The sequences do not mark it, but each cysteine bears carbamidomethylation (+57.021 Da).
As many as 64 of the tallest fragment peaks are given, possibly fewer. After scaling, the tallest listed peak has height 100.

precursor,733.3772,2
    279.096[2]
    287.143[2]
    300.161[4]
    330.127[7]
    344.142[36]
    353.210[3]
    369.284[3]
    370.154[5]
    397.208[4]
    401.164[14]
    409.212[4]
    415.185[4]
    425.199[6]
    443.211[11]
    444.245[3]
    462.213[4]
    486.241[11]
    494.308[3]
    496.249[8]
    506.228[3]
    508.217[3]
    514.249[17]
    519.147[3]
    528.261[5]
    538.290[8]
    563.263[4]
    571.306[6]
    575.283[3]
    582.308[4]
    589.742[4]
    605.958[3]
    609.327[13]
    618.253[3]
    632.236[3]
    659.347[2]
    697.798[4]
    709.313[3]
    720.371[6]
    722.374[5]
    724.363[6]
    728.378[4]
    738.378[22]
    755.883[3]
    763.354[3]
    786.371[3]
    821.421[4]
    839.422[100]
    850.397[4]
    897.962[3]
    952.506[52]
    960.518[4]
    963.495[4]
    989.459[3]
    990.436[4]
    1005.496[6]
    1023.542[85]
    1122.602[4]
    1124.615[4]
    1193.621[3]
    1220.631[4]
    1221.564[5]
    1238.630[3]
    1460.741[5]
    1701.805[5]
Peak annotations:
409.212: y3
496.249: y4
609.327: y5
738.378: y6
839.422: y7
952.506: y8
1023.542: y9
1122.602: y10
344.142: b3
443.211: b4
514.249: b5
728.378: b7
720.371: y6-H2O
425.199: b4-H2O
330.127: int DDV
401.164: int DDVA
Best candidate: LDDVAITELSFSR (confidence 99%)
Formula: C64H104N16O23 | Calculated monoisotopic mass: 1464.7460 Da | Intensity explained: 67% | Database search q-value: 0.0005 | From protein: Prohibitin-2 (Phb2, O35129) | Protein's organism: Mus musculus | Measured neutral mass: 1464.740 Da

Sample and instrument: The sample was obtained from Mus musculus. Sample conditions: material: sperm from caudal epididymis; time: 8 weeks old; multiplexed genotypes: Tmem232 knockout and wild type. Protein cleavage by trypsin. Which instrument? timsTOF Pro. Multiply charged fragments may be listed at their singly charged m/z, since the data were charge-deconvoluted.